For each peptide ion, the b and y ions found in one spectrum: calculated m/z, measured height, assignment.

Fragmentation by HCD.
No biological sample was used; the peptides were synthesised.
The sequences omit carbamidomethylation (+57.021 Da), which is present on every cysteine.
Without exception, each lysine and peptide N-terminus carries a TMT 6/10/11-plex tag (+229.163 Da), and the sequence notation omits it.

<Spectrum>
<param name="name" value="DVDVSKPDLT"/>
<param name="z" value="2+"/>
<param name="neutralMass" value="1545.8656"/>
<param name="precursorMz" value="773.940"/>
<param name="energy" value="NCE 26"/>
<peaks>
<peak mz="345.20" intensity="7" ann="b1"/>
<peak mz="444.27" intensity="4" ann="b2"/>
<peak mz="445.23" intensity="2" ann="y4"/>
<peak mz="551.83" intensity="21" ann="b6(2+)"/>
<peak mz="559.29" intensity="18" ann="b3"/>
<peak mz="600.36" intensity="1" ann="b7(2+)"/>
<peak mz="657.87" intensity="100" ann="b8(2+)"/>
<peak mz="658.36" intensity="71" ann="b4"/>
<peak mz="714.41" intensity="19" ann="b9(2+)"/>
<peak mz="745.39" intensity="2" ann="b5"/>
<peak mz="802.49" intensity="2" ann="y5"/>
<peak mz="889.52" intensity="3" ann="y6"/>
<peak mz="988.59" intensity="8" ann="y7"/>
<peak mz="1102.65" intensity="1" ann="b6"/>
<peak mz="1103.61" intensity="3" ann="y8"/>
<peak mz="1202.68" intensity="2" ann="y9"/>
</peaks>
</Spectrum>

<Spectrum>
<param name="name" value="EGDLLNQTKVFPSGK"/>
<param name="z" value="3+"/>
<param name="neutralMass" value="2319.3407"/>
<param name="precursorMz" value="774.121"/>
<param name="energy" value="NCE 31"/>
<peaks>
<peak mz="309.19" intensity="3" ann="y4(2+)"/>
<peak mz="359.21" intensity="15" ann="b1"/>
<peak mz="376.28" intensity="7" ann="y1"/>
<peak mz="382.73" intensity="1" ann="y5(2+)"/>
<peak mz="416.23" intensity="3" ann="b2"/>
<peak mz="433.30" intensity="8" ann="y2"/>
<peak mz="520.33" intensity="8" ann="y3"/>
<peak mz="531.26" intensity="57" ann="b3"/>
<peak mz="610.89" intensity="11" ann="y7(2+)"/>
<peak mz="617.38" intensity="100" ann="y4"/>
<peak mz="644.35" intensity="11" ann="b4"/>
<peak mz="661.42" intensity="15" ann="y8(2+)"/>
<peak mz="725.45" intensity="8" ann="y9(2+)"/>
<peak mz="729.42" intensity="60" ann="b9(2+)"/>
<peak mz="757.43" intensity="14" ann="b5"/>
<peak mz="764.45" intensity="59" ann="y5"/>
<peak mz="778.96" intensity="71" ann="b10(2+)"/>
<peak mz="782.47" intensity="14" ann="y10(2+)"/>
<peak mz="839.01" intensity="19" ann="y11(2+)"/>
<peak mz="852.49" intensity="95" ann="b11(2+)"/>
<peak mz="863.52" intensity="23" ann="y6"/>
<peak mz="871.47" intensity="10" ann="b6"/>
<peak mz="895.55" intensity="56" ann="y12(2+)"/>
<peak mz="901.02" intensity="2" ann="b12(2+)"/>
<peak mz="944.53" intensity="9" ann="b13(2+)"/>
<peak mz="953.06" intensity="3" ann="y13(2+)"/>
<peak mz="973.04" intensity="2" ann="b14(2+)"/>
<peak mz="981.57" intensity="20" ann="y14(2+)"/>
<peak mz="999.53" intensity="8" ann="b7"/>
<peak mz="1100.58" intensity="6" ann="b8"/>
<peak mz="1220.78" intensity="4" ann="y7"/>
<peak mz="1321.82" intensity="2" ann="y8"/>
<peak mz="1457.84" intensity="1" ann="b9"/>
<peak mz="1556.90" intensity="2" ann="b10"/>
<peak mz="1703.97" intensity="1" ann="b11"/>
</peaks>
</Spectrum>

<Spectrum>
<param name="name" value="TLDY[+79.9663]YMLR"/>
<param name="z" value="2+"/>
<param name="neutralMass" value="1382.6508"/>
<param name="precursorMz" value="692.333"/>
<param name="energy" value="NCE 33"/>
<peaks>
<peak mz="175.12" intensity="100" ann="y1"/>
<peak mz="288.20" intensity="33" ann="y2"/>
<peak mz="331.22" intensity="35" ann="b1"/>
<peak mz="419.24" intensity="5" ann="y3"/>
<peak mz="444.30" intensity="15" ann="b2"/>
<peak mz="559.33" intensity="94" ann="b3"/>
<peak mz="582.31" intensity="6" ann="y4"/>
<peak mz="802.36" intensity="23" ann="b4"/>
<peak mz="825.34" intensity="63" ann="y5"/>
<peak mz="940.36" intensity="12" ann="y6"/>
<peak mz="965.42" intensity="31" ann="b5"/>
<peak mz="1053.45" intensity="21" ann="y7"/>
<peak mz="1096.46" intensity="39" ann="b6"/>
<peak mz="1209.55" intensity="22" ann="b7"/>
</peaks>
</Spectrum>

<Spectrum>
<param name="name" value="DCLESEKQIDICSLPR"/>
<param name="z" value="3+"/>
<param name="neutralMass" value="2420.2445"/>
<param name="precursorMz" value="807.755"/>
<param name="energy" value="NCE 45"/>
<peaks>
<peak mz="175.12" intensity="63" ann="y1"/>
<peak mz="272.17" intensity="50" ann="y2"/>
<peak mz="345.20" intensity="84" ann="b1"/>
<peak mz="385.26" intensity="12" ann="y3"/>
<peak mz="472.29" intensity="19" ann="y4"/>
<peak mz="505.23" intensity="66" ann="b2"/>
<peak mz="618.31" intensity="34" ann="b3"/>
<peak mz="632.32" intensity="16" ann="y5"/>
<peak mz="660.85" intensity="16" ann="b7(2+)"/>
<peak mz="724.88" intensity="18" ann="b8(2+)"/>
<peak mz="745.40" intensity="100" ann="y6"/>
<peak mz="747.35" intensity="54" ann="b4"/>
<peak mz="781.42" intensity="8" ann="b9(2+)"/>
<peak mz="794.44" intensity="5" ann="y11(2+)"/>
<peak mz="834.39" intensity="23" ann="b5"/>
<peak mz="838.93" intensity="44" ann="b10(2+)"/>
<peak mz="860.43" intensity="19" ann="y7"/>
<peak mz="895.47" intensity="6" ann="b11(2+)"/>
<peak mz="963.43" intensity="32" ann="b6"/>
<peak mz="973.51" intensity="6" ann="y8"/>
<peak mz="1101.57" intensity="7" ann="y9"/>
</peaks>
</Spectrum>

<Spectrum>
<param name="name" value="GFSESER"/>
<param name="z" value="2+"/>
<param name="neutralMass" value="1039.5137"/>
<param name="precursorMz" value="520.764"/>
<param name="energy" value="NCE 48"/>
<peaks>
<peak mz="175.12" intensity="100" ann="y1"/>
<peak mz="287.19" intensity="28" ann="b1"/>
<peak mz="304.16" intensity="7" ann="y2"/>
<peak mz="391.19" intensity="25" ann="y3"/>
<peak mz="434.26" intensity="29" ann="b2"/>
<peak mz="520.24" intensity="4" ann="y4"/>
<peak mz="521.29" intensity="33" ann="b3"/>
<peak mz="607.27" intensity="6" ann="y5"/>
<peak mz="650.33" intensity="27" ann="b4"/>
<peak mz="737.37" intensity="7" ann="b5"/>
<peak mz="754.34" intensity="3" ann="y6"/>
</peaks>
</Spectrum>

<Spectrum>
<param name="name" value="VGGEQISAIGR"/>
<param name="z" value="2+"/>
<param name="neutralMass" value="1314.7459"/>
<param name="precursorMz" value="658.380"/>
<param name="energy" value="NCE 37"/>
<peaks>
<peak mz="175.12" intensity="100" ann="y1"/>
<peak mz="232.14" intensity="21" ann="y2"/>
<peak mz="329.24" intensity="29" ann="b1"/>
<peak mz="345.22" intensity="10" ann="y3"/>
<peak mz="386.26" intensity="12" ann="b2"/>
<peak mz="416.26" intensity="6" ann="y4"/>
<peak mz="443.28" intensity="10" ann="b3"/>
<peak mz="503.29" intensity="22" ann="y5"/>
<peak mz="572.32" intensity="47" ann="b4"/>
<peak mz="616.38" intensity="6" ann="y6"/>
<peak mz="700.38" intensity="93" ann="b5"/>
<peak mz="744.44" intensity="29" ann="y7"/>
<peak mz="813.47" intensity="26" ann="b6"/>
<peak mz="873.48" intensity="11" ann="y8"/>
<peak mz="900.50" intensity="39" ann="b7"/>
<peak mz="930.50" intensity="11" ann="y9"/>
<peak mz="971.54" intensity="49" ann="b8"/>
<peak mz="987.52" intensity="91" ann="y10"/>
<peak mz="1141.64" intensity="46" ann="b10"/>
</peaks>
</Spectrum>

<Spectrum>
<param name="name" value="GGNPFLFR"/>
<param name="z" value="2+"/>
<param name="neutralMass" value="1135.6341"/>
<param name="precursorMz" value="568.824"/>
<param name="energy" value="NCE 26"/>
<peaks>
<peak mz="175.12" intensity="94" ann="y1"/>
<peak mz="287.19" intensity="4" ann="b1"/>
<peak mz="322.19" intensity="9" ann="y2"/>
<peak mz="344.21" intensity="5" ann="b2"/>
<peak mz="435.27" intensity="13" ann="y3"/>
<peak mz="458.26" intensity="54" ann="b3"/>
<peak mz="679.39" intensity="18" ann="y5"/>
<peak mz="702.38" intensity="68" ann="b5"/>
<peak mz="815.46" intensity="100" ann="b6"/>
<peak mz="850.46" intensity="10" ann="y7"/>
<peak mz="962.53" intensity="67" ann="b7"/>
</peaks>
</Spectrum>

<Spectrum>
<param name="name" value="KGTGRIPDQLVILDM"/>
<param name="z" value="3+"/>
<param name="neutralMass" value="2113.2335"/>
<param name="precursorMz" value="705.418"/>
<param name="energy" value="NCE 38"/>
<peaks>
<peak mz="150.06" intensity="21" ann="y1"/>
<peak mz="265.09" intensity="26" ann="y2"/>
<peak mz="294.22" intensity="1" ann="b1(2+)"/>
<peak mz="378.17" intensity="2" ann="y3"/>
<peak mz="479.81" intensity="7" ann="b5(2+)"/>
<peak mz="536.36" intensity="5" ann="b6(2+)"/>
<peak mz="587.43" intensity="5" ann="b1"/>
<peak mz="642.40" intensity="70" ann="b8(2+)"/>
<peak mz="706.42" intensity="65" ann="b9(2+)"/>
<peak mz="762.97" intensity="95" ann="b10(2+)"/>
<peak mz="812.50" intensity="100" ann="b11(2+)"/>
<peak mz="869.04" intensity="28" ann="b12(2+)"/>
<peak mz="925.59" intensity="6" ann="b13(2+)"/>
<peak mz="983.10" intensity="8" ann="b14(2+)"/>
</peaks>
</Spectrum>

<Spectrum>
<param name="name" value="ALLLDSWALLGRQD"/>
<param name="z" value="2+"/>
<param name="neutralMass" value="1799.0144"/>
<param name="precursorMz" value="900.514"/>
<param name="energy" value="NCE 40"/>
<peaks>
<peak mz="301.21" intensity="99" ann="b1"/>
<peak mz="414.29" intensity="84" ann="b2"/>
<peak mz="475.23" intensity="16" ann="y4"/>
<peak mz="527.38" intensity="56" ann="b3"/>
<peak mz="588.31" intensity="8" ann="y5"/>
<peak mz="640.46" intensity="17" ann="b4"/>
<peak mz="701.39" intensity="7" ann="y6"/>
<peak mz="755.49" intensity="53" ann="b5"/>
<peak mz="772.43" intensity="11" ann="y7"/>
<peak mz="842.52" intensity="40" ann="b6"/>
<peak mz="958.51" intensity="10" ann="y8"/>
<peak mz="1045.54" intensity="100" ann="y9"/>
<peak mz="1099.63" intensity="8" ann="b8"/>
<peak mz="1160.57" intensity="10" ann="y10"/>
<peak mz="1273.65" intensity="17" ann="y11"/>
<peak mz="1386.74" intensity="13" ann="y12"/>
</peaks>
</Spectrum>

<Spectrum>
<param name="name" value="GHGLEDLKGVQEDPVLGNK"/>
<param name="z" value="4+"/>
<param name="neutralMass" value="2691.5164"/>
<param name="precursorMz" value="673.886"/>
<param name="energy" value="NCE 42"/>
<peaks>
<peak mz="212.63" intensity="10" ann="b2(2+)"/>
<peak mz="241.14" intensity="17" ann="b3(2+)"/>
<peak mz="287.19" intensity="9" ann="b1"/>
<peak mz="297.68" intensity="12" ann="b4(2+)"/>
<peak mz="330.72" intensity="1" ann="y4(2+)"/>
<peak mz="362.20" intensity="18" ann="b5(2+)"/>
<peak mz="376.28" intensity="29" ann="y1"/>
<peak mz="419.72" intensity="51" ann="b6(2+)"/>
<peak mz="424.25" intensity="17" ann="b2"/>
<peak mz="428.78" intensity="2" ann="y6(2+)"/>
<peak mz="436.93" intensity="25" ann="b8(3+)"/>
<peak mz="455.93" intensity="34" ann="b9(3+)"/>
<peak mz="476.26" intensity="3" ann="b7(2+)"/>
<peak mz="481.27" intensity="26" ann="b3"/>
<peak mz="488.96" intensity="3" ann="b10(3+)"/>
<peak mz="490.32" intensity="25" ann="y2"/>
<peak mz="547.34" intensity="100" ann="y3"/>
<peak mz="594.36" intensity="8" ann="b4"/>
<peak mz="613.00" intensity="1" ann="b13(3+)"/>
<peak mz="654.89" intensity="25" ann="b8(2+)"/>
<peak mz="660.42" intensity="52" ann="y4"/>
<peak mz="683.40" intensity="23" ann="b9(2+)"/>
<peak mz="723.40" intensity="6" ann="b5"/>
<peak mz="732.93" intensity="19" ann="b10(2+)"/>
<peak mz="759.49" intensity="5" ann="y5"/>
<peak mz="796.96" intensity="7" ann="b11(2+)"/>
<peak mz="838.43" intensity="17" ann="b6"/>
<peak mz="856.55" intensity="6" ann="y6"/>
<peak mz="861.48" intensity="5" ann="b12(2+)"/>
<peak mz="871.51" intensity="2" ann="y12(2+)"/>
<peak mz="919.00" intensity="31" ann="b13(2+)"/>
<peak mz="951.51" intensity="2" ann="b7"/>
<peak mz="967.52" intensity="1" ann="b14(2+)"/>
</peaks>
</Spectrum>

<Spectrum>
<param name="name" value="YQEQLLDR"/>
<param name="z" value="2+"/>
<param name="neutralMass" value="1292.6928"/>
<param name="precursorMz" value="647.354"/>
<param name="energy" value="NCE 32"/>
<peaks>
<peak mz="175.12" intensity="100" ann="y1"/>
<peak mz="290.15" intensity="6" ann="y2"/>
<peak mz="393.23" intensity="21" ann="b1"/>
<peak mz="403.23" intensity="4" ann="y3"/>
<peak mz="516.31" intensity="5" ann="y4"/>
<peak mz="521.29" intensity="15" ann="b2"/>
<peak mz="644.37" intensity="19" ann="y5"/>
<peak mz="650.33" intensity="26" ann="b3"/>
<peak mz="773.42" intensity="10" ann="y6"/>
<peak mz="778.39" intensity="42" ann="b4"/>
<peak mz="891.48" intensity="37" ann="b5"/>
<peak mz="901.47" intensity="23" ann="y7"/>
<peak mz="1004.56" intensity="18" ann="b6"/>
<peak mz="1119.59" intensity="77" ann="b7"/>
</peaks>
</Spectrum>